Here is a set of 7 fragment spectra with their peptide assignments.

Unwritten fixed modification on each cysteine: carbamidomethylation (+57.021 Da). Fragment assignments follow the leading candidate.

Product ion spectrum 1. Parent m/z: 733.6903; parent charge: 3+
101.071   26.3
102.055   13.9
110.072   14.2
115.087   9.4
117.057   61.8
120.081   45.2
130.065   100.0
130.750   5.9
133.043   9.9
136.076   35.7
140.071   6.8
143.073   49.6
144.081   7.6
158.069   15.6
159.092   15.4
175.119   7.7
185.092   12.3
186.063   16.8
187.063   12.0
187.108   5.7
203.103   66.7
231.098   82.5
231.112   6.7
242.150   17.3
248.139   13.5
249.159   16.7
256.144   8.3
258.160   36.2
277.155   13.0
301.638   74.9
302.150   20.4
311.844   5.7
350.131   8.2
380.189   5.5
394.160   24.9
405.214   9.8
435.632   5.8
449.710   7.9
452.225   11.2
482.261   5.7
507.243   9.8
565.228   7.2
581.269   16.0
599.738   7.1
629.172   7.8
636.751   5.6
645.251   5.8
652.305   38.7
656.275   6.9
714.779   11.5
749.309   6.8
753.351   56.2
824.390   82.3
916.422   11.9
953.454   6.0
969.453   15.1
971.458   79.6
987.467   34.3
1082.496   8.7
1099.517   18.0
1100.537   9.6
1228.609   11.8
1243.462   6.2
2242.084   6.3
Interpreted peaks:
- 175.119: y1 +R
- 452.225: y3 +YN
- 581.269: y4 +E
- 652.305: y5 +A
- 753.351: y6 +T
- 824.390: y7 +A
- 971.458: y8 +F
- 1099.517: y9 +Q
- 916.422: b8
- 987.467: b9 +A
- 1100.537: b10 +L
- 1228.609: b11 +Q
- 953.454: y8-H2O
- 1082.496: y9-NH3
- 449.710: b8-H2O 2+
- 969.453: b9-H2O
- 102.055: a1
- 101.071: imm(Q)
- 120.081: imm(F)
- 136.076: imm(Y)
Proposed sequence: EDDKSVLEALQFATAEYNR (99%)

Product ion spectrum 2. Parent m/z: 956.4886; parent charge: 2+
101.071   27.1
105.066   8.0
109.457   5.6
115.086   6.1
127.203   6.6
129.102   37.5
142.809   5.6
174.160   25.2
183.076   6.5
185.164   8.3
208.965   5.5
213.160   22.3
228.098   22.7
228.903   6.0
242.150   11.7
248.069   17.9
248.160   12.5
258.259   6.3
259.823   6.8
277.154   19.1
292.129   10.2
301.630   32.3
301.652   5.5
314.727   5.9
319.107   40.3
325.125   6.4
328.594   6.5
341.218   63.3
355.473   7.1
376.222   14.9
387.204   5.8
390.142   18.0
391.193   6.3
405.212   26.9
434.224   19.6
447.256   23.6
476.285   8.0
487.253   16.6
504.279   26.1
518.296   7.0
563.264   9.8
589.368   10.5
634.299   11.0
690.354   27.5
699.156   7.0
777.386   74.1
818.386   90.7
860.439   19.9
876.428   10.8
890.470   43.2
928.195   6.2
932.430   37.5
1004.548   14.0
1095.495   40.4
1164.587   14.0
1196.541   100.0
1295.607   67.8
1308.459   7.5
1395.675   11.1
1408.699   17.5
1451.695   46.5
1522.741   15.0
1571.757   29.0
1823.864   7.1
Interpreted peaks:
- 248.160: y2 +TK
- 434.224: y4 +GE
- 563.264: y5 +E
- 634.299: y6 +A
- 818.386: y8 +PS
- 932.430: y9 +N
- 1095.495: y10 +Y
- 1196.541: y11 +T
- 1295.607: y12 +V
- 1408.699: y13 +L
- 1571.757: y14 +Y
- 213.160: b2 +VL
- 341.218: b3 +Q
- 504.279: b4 +Y
- 129.102: y1-H2O
- 487.253: b4-NH3
- 185.164: a2
- 476.285: a4
- 242.150: int LQ
- 277.154: int YL
- 292.129: int QY
- 376.222: int YLV
- 405.212: int LQY
- 518.296: int LQYL
- 101.071: imm(Q)
Proposed sequence: VLQYLVTYNPSAEGETK (99%)

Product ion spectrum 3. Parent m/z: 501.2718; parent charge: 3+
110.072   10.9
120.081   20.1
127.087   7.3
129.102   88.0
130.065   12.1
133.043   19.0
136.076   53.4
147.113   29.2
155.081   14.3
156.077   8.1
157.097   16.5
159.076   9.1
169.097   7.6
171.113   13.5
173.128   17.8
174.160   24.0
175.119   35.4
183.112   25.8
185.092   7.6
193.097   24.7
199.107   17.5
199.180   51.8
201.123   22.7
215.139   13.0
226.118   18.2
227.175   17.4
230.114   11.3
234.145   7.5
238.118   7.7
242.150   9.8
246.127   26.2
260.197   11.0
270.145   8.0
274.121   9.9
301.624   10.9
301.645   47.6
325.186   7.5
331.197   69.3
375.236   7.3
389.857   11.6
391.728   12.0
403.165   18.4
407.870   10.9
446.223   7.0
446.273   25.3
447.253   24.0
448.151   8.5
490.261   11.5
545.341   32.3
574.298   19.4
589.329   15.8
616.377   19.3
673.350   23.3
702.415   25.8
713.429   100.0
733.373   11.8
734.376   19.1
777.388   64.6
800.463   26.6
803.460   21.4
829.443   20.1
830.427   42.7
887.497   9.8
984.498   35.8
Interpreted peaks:
- 147.113: y1 +K
- 234.145: y2 +S
- 331.197: y3 +P
- 446.223: y4 +D
- 673.350: y6 +NL
- 574.298: b5
- 129.102: y1-H2O
- 157.097: y3-H2O 2+
- 193.097: a2
- 136.076: imm(Y)
Proposed sequence: GYKPQVGVNLDPSK (90%)

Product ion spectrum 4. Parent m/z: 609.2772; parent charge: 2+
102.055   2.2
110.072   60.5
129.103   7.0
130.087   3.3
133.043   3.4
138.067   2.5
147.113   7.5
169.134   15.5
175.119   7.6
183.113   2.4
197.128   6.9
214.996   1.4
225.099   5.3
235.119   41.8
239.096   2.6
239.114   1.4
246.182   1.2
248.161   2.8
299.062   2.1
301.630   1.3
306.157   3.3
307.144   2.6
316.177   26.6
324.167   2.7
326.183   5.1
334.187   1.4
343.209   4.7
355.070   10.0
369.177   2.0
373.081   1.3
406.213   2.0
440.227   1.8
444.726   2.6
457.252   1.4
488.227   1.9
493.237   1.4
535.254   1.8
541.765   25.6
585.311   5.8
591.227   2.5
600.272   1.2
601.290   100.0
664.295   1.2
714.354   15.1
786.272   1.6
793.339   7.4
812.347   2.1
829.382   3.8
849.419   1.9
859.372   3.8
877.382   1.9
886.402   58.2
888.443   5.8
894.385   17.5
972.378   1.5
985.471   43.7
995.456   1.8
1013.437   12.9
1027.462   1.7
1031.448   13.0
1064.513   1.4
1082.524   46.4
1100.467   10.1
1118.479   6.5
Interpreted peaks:
- 147.113: y1 +K
- 246.182: y2 +V
- 406.213: y3 +C
- 535.254: y4 +E
- 664.295: y5 +E
- 793.339: y6 +E
- 894.385: y7 +T
- 1031.448: y8 +H
- 1118.479: y9 +S
- 324.167: b3 +VSH
- 812.347: b7
- 972.378: b8 +C
- 129.103: y1-H2O
- 130.087: y1-NH3
- 1013.437: y8-H2O
- 1100.467: y9-H2O
- 306.157: b3-H2O
- 600.272: parent-H2O 2+
- 102.055: imm(E)
- 110.072: imm(H)
- 133.043: imm(C(cam))
Proposed sequence: VSHTEEECVK (99%)

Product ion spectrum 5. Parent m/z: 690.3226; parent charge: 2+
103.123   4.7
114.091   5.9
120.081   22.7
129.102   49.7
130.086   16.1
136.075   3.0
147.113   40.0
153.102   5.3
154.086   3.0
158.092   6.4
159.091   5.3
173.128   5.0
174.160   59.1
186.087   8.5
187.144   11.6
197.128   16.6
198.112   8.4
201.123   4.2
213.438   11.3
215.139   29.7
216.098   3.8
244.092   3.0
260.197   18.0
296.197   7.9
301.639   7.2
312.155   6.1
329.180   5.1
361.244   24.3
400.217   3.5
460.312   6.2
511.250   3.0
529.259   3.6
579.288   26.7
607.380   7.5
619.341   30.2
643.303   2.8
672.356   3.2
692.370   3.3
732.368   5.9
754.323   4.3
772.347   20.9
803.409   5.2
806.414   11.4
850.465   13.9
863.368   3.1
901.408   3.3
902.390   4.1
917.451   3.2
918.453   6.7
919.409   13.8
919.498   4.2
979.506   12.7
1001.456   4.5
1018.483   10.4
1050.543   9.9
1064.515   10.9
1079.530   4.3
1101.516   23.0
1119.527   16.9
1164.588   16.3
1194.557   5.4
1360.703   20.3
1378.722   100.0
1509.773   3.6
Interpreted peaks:
- 579.288: y5
- 692.370: y6 +I
- 806.414: y7 +N
- 919.498: y8 +I
- 1079.530: y9 +C
- 1194.557: y10 +D
- 186.087: b2 +NA
- 158.092: a2
- 136.075: imm(Y)
Proposed sequence: NADCINIPGSYR (90%)

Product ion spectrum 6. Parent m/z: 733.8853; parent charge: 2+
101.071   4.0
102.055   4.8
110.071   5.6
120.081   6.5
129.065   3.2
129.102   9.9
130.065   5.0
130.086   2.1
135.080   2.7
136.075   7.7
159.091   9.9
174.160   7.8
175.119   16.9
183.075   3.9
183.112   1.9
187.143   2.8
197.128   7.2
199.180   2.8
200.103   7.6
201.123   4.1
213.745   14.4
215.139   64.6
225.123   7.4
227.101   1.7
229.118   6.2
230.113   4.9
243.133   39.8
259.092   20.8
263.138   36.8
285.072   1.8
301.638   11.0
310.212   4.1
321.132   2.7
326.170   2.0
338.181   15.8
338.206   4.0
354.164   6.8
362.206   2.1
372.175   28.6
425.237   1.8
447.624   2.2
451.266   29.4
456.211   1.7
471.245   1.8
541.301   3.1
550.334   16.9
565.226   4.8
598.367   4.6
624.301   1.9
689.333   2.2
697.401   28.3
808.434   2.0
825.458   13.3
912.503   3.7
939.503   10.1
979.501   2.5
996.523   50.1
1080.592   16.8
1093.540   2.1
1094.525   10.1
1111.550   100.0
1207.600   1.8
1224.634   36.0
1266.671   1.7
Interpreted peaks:
- 175.119: y1 +R
- 338.181: y2 +Y
- 451.266: y3 +L
- 550.334: y4 +V
- 697.401: y5 +F
- 825.458: y6 +Q
- 939.503: y7 +N
- 996.523: y8 +G
- 1111.550: y9 +D
- 1224.634: y10 +I
- 243.133: b2 +EL
- 471.245: b4 +ID
- 808.434: y6-NH3
- 979.501: y8-NH3
- 1093.540: y9-H2O
- 1094.525: y9-NH3
- 1207.600: y10-NH3
- 225.123: b2-H2O
- 338.206: b3-H2O
- 624.301: b6-H2O
- 102.055: a1
- 215.139: a2
- 201.123: int ID-CO
- 229.118: int ID
- 101.071: imm(Q)
- 120.081: imm(F)
- 136.075: imm(Y)
Proposed sequence: ELIDGNQFVLYR (99%)

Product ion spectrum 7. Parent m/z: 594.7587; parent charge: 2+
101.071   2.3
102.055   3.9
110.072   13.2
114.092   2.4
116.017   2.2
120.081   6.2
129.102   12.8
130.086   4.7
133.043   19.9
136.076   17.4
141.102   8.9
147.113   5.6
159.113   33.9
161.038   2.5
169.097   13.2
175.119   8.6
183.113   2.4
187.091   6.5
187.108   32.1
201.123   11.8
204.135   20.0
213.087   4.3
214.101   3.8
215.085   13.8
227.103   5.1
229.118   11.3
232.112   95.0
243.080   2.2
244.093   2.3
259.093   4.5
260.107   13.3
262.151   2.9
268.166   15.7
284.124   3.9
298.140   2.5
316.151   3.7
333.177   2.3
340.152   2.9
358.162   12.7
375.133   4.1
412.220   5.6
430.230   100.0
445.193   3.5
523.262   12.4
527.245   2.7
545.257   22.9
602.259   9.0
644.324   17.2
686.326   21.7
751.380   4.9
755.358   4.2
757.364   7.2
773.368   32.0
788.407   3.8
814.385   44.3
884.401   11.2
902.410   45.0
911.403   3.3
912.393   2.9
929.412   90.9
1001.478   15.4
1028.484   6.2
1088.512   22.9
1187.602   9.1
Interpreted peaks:
- 175.119: y1 +R
- 262.151: y2 +S
- 523.262: y4 +FN
- 686.326: y5 +Y
- 757.364: y6 +A
- 814.385: y7 +G
- 929.412: y8 +D
- 1028.484: y9 +V
- 260.107: b2 +CV
- 375.133: b3 +D
- 911.403: y8-H2O
- 912.393: y8-NH3
- 133.043: a1
- 232.112: a2
- 244.093: int DGA
- 120.081: imm(F)
- 136.076: imm(Y)
Proposed sequence: CVDGAYFNSR (99%)

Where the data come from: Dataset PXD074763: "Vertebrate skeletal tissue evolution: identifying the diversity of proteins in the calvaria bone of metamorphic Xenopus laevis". The specimen is from Xenopus laevis. The digesting enzyme was trypsin. Note that the instrument was Q Exactive HF-X. Note that fragments of known charge are reported as if singly charged.